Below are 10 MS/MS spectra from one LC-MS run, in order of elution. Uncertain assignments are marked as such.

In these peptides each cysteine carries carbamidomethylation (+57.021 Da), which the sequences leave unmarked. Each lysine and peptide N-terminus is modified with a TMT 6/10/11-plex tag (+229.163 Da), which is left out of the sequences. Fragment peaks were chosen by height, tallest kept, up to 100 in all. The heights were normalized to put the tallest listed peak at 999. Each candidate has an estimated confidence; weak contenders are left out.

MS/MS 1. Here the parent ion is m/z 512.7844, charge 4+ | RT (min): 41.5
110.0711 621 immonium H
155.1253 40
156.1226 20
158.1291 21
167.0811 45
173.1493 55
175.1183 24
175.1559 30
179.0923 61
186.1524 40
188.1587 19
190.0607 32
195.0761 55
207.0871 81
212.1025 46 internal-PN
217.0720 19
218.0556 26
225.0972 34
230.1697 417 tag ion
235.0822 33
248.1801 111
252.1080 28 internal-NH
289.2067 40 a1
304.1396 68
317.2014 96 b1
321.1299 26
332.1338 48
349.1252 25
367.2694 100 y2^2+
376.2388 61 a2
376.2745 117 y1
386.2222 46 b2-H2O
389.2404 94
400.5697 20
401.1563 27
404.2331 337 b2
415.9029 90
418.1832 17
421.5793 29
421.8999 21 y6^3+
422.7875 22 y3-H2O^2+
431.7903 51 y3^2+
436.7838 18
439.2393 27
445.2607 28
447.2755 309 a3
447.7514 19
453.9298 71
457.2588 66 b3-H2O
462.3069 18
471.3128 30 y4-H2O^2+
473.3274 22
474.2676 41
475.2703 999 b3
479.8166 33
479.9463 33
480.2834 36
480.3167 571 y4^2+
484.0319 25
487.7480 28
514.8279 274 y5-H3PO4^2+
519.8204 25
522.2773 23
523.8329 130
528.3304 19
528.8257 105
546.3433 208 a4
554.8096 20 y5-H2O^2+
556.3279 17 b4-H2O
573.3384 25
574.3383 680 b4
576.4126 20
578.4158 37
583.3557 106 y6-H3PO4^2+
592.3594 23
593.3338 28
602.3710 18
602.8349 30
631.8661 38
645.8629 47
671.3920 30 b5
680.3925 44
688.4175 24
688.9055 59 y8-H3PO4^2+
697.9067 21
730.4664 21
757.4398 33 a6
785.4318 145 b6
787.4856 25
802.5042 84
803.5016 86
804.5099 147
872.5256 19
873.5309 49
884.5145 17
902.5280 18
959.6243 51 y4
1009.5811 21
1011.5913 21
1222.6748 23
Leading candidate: SSAVPNHS[Phospho]PEKK - 99%
Protein's organism: Homo sapiens

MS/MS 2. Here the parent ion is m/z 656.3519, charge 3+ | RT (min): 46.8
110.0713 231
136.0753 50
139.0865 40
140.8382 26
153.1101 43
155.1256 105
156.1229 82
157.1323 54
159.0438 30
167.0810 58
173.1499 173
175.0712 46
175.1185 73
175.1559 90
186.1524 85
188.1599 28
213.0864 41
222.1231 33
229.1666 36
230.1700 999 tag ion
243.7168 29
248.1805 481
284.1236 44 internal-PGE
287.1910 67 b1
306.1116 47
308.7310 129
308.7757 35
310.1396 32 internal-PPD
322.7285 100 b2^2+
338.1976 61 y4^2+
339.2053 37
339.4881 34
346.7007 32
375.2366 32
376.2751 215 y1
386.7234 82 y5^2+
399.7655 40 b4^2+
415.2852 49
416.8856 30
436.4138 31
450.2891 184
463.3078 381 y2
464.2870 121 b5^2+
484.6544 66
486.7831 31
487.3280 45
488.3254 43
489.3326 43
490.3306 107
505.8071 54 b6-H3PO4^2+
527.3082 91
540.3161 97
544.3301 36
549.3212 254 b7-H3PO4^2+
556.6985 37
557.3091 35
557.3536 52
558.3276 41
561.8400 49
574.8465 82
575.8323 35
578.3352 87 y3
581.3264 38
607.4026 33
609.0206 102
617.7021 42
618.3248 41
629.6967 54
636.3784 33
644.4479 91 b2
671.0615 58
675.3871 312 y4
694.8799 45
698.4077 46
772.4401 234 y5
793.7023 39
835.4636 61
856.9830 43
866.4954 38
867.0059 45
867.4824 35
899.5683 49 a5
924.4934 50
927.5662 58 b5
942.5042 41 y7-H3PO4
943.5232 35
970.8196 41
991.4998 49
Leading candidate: GKPGET[Phospho]SPPDSK - 60% / GKPGETS[Phospho]PPDSK - 35%
Same sequence; the site is what is uncertain.
Protein's organism: Homo sapiens

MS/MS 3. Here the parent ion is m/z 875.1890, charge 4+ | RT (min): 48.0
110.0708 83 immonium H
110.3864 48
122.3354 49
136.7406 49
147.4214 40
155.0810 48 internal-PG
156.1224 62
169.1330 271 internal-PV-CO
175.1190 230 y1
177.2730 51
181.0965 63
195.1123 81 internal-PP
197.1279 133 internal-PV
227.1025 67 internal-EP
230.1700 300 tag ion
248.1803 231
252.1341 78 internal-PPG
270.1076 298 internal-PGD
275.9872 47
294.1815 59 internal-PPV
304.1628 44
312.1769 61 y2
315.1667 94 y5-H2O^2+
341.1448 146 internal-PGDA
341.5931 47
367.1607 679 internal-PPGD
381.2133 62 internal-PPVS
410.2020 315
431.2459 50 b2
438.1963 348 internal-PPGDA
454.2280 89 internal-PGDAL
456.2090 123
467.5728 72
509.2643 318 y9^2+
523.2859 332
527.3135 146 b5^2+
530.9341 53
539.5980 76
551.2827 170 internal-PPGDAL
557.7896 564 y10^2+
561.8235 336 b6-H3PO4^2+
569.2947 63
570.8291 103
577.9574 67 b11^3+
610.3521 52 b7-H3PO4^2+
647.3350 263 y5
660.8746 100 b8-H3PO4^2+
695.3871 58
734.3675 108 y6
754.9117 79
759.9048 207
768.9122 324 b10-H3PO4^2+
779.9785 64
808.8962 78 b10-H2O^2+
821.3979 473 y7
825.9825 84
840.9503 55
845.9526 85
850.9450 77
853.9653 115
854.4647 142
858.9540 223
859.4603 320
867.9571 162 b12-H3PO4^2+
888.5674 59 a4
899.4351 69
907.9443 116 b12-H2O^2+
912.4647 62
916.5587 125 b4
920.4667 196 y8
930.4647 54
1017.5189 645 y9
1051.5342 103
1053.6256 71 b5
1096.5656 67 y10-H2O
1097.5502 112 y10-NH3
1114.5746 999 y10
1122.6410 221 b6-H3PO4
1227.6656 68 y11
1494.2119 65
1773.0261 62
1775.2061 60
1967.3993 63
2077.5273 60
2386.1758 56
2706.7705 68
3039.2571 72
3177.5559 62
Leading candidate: NSQKHS[Phospho]PTSEPTPPGDALPPVSSPHTHR via the M+1 peak - 98%
Protein's organism: Homo sapiens

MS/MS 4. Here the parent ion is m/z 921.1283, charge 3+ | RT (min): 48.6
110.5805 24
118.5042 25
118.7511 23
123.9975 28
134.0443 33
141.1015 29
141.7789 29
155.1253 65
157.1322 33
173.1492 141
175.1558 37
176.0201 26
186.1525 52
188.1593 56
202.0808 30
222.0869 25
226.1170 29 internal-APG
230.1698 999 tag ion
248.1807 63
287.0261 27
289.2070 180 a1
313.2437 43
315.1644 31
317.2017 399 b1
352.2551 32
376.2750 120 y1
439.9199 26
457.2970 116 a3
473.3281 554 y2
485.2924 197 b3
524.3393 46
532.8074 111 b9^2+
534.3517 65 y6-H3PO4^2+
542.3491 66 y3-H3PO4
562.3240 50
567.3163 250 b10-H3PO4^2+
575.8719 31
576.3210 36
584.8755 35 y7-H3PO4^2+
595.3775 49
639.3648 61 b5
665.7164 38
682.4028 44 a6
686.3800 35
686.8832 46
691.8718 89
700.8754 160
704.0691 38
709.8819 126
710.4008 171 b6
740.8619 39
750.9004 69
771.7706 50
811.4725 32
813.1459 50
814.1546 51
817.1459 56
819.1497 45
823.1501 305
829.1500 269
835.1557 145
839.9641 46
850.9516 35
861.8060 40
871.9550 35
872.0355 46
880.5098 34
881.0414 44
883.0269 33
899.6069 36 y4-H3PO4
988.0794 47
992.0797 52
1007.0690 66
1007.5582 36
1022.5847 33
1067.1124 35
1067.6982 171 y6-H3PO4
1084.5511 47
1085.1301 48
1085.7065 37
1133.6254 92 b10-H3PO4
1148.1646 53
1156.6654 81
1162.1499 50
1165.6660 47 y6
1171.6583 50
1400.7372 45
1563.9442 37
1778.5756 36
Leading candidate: SPAPGAPTRS[Phospho]PS[Phospho]TPAKS[Phospho]PK - 60% / SPAPGAPTRS[Phospho]PST[Phospho]PAKS[Phospho]PK - 35%
Same sequence; the site is what is uncertain.
Protein's organism: Homo sapiens

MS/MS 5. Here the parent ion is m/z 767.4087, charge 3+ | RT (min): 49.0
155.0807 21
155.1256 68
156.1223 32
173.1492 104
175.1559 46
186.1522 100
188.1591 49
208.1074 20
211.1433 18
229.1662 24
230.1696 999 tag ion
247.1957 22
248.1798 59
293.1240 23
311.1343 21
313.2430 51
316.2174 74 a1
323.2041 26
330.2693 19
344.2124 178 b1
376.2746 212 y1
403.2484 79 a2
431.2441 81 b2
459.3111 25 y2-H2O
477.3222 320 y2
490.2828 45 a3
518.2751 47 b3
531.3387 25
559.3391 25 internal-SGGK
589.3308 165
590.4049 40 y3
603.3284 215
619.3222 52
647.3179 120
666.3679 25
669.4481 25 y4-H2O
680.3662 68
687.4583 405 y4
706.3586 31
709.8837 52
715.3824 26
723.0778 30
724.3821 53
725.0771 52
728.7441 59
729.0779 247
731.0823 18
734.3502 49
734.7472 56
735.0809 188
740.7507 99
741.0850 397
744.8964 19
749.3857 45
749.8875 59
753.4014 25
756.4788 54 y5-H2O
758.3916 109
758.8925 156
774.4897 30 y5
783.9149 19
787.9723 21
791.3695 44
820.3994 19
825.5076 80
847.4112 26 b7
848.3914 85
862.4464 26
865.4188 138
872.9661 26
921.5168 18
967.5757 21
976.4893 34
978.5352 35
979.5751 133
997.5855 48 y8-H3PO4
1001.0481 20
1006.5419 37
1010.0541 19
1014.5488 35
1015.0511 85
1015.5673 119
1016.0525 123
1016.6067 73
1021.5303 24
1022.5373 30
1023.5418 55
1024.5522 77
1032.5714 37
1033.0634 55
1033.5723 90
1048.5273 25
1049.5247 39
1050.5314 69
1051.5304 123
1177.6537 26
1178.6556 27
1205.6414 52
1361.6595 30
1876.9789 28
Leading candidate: NSSQSGGKPGS[Phospho]SPITK via the M+1 peak - 40% / NSSQSGGKPGSS[Phospho]PITK via the M+1 peak - 35% / NSSQ[Deamidated]S[Phospho]GGKPGSSPITK - 20%
Protein's organism: Homo sapiens

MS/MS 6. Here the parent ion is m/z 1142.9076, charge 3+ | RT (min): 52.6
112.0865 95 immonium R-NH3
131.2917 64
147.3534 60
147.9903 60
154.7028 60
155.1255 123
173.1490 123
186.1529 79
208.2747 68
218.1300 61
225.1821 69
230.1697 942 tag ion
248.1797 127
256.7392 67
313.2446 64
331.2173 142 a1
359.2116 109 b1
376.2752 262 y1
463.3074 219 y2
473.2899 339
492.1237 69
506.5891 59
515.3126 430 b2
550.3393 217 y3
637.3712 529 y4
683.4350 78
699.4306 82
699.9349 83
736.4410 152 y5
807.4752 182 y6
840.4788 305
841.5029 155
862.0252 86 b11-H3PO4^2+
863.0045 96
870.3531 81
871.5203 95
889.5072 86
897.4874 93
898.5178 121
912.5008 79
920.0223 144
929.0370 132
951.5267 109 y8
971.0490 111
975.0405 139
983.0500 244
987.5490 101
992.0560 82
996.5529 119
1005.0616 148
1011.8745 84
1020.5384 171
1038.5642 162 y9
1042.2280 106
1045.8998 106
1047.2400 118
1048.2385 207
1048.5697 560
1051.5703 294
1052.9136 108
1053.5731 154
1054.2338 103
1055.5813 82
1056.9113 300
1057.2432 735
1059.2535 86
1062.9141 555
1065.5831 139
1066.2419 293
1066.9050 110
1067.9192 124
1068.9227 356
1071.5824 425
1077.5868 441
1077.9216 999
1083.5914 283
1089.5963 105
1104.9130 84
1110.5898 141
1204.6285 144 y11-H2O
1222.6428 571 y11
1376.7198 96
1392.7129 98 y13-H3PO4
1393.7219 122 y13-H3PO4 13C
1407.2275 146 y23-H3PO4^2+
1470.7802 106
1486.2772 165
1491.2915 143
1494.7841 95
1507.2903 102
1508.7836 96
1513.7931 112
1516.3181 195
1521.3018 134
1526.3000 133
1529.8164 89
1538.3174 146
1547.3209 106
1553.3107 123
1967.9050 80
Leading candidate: ERPVQS[Phospho]LKTSRDTS[Phospho]PSSGSAVSSSK via the M+1 peak - 45% / ERPVQSLKTS[Phospho]RDTS[Phospho]PSSGSAVSSSK via the M+1 peak - 25% / ERPVQSLKT[Phospho]SRDTS[Phospho]PSSGSAVSSSK via the M+1 peak - 20%
Same sequence; the site is what is uncertain.
Protein's organism: Homo sapiens

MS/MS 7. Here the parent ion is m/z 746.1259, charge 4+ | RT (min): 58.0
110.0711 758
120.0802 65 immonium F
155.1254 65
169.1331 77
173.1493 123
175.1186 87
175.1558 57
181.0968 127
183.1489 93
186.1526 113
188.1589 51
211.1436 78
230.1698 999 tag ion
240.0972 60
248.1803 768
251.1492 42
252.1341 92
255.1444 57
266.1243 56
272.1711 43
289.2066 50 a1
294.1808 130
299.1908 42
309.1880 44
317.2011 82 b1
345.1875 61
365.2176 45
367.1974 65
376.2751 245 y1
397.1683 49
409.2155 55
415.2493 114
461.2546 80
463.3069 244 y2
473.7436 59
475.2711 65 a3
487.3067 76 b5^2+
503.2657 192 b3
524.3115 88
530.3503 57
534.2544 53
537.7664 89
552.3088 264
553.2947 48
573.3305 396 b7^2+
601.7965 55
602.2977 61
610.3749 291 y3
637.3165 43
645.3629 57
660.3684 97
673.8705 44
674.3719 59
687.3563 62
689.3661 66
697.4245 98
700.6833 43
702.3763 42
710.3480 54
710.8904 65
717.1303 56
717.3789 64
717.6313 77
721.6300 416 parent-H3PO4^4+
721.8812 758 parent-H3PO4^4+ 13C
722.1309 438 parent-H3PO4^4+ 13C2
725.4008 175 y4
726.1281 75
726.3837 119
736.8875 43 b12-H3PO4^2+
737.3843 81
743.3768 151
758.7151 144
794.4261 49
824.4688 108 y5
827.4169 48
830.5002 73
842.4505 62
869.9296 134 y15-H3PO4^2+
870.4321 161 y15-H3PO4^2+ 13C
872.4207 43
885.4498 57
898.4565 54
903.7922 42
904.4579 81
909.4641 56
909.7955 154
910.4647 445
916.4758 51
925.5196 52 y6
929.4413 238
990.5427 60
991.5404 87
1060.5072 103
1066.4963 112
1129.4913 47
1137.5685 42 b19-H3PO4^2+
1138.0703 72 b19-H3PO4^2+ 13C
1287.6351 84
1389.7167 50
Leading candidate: SGEIKGN[Deamidated]GS[Phospho]GGSRENSTVDFSK - 90%
Protein's organism: Homo sapiens

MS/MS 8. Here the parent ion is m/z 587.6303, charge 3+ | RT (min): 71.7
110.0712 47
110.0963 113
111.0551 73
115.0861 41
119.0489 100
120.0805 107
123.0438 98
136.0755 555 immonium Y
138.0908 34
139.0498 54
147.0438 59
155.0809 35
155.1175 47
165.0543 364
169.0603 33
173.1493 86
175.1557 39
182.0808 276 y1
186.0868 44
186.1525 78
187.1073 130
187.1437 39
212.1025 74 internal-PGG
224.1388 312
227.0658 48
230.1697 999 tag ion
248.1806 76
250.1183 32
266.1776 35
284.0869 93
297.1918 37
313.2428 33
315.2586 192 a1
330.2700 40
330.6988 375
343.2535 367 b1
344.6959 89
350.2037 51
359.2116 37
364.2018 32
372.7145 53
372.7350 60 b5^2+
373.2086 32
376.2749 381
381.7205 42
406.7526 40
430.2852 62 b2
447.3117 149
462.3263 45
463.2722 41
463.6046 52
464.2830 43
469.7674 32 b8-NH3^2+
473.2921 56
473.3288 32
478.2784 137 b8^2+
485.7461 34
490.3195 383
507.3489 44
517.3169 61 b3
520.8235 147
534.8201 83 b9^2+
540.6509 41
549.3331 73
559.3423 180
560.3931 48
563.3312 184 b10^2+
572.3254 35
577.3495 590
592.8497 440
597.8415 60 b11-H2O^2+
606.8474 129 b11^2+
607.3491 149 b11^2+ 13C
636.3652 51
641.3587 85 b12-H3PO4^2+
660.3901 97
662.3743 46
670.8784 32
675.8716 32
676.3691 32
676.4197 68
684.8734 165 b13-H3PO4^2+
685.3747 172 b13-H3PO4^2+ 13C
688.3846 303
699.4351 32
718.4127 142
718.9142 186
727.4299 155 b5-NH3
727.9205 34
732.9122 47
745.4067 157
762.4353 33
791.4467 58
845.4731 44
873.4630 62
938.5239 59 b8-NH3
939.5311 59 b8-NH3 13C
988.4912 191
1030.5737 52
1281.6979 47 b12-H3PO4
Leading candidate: LSSARPGGLGSS[Phospho]SLY - 60% / LSSARPGGLGS[Phospho]SSLY - 30% / LSSARPGGLGSSS[Phospho]LY - 10%
Same sequence; the site is what is uncertain.
Protein's organism: Homo sapiens

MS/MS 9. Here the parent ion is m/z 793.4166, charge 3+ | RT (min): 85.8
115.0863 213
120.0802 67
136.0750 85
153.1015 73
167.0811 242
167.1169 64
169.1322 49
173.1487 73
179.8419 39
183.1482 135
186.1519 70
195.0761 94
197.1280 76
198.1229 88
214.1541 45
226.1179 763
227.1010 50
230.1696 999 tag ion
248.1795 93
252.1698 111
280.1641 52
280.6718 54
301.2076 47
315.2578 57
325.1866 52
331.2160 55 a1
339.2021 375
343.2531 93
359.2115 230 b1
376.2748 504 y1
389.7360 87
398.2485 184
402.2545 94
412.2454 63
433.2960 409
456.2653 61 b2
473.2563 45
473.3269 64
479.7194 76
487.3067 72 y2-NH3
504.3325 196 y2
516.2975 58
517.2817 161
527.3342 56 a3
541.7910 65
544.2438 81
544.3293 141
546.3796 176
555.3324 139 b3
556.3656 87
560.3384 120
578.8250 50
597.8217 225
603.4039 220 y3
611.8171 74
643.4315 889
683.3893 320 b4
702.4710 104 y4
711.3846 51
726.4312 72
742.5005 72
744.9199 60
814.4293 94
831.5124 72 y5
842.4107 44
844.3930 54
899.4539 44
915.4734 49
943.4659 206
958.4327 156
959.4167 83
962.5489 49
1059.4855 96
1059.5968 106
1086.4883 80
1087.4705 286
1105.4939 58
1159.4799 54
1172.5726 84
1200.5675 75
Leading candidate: EPVQIELS[Phospho]PPM[Oxidation]EVVQK via the M+1 peak - 95%
Protein's organism: Homo sapiens
Likely co-fragmented peptide: ATNES[Phospho]EDEIPQLVPIGK (3+), giving b2 (402.2545), y2 (433.2960), b3 (516.2975), y3 (546.3796), y4 (643.4315), y5 (742.5005)

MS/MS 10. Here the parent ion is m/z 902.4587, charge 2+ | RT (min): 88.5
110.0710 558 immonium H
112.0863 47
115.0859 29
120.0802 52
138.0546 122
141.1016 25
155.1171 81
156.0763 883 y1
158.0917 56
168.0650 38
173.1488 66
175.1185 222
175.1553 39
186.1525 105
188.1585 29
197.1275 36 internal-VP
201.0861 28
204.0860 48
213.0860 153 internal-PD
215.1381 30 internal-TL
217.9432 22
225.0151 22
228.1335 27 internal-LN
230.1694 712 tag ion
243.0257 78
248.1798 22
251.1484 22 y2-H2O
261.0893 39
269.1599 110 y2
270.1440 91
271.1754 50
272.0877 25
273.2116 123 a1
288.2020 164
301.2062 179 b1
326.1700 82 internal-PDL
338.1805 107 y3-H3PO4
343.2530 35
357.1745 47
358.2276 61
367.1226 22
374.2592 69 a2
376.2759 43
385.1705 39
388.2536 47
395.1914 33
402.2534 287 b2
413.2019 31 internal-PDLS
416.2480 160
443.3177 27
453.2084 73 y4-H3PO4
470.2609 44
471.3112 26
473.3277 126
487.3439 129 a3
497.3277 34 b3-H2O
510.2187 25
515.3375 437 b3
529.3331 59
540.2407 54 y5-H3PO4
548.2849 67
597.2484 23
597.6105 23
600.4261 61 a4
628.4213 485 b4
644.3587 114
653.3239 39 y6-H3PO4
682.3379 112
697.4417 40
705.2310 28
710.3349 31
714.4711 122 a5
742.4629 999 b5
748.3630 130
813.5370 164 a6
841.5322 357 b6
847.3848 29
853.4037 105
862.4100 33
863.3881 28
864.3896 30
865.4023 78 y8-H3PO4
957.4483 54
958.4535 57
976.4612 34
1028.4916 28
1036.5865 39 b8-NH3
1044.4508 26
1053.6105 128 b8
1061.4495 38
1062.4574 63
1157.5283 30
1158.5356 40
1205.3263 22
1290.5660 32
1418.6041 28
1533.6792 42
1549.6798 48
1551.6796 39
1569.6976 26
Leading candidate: ATLLNVPDLSDS[Phospho]IH - 75% / ATLLNVPDLS[Phospho]DSIH - 25%
Same sequence; the site is what is uncertain.
Protein's organism: Homo sapiens

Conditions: The sample derives from Homo sapiens. Sample conditions: strain: HuCCT1; material: biliary tract cancer cells; extract: IMAC phosphopeptide enrichment. The digestion used trypsin. These spectra were measured on Q Exactive.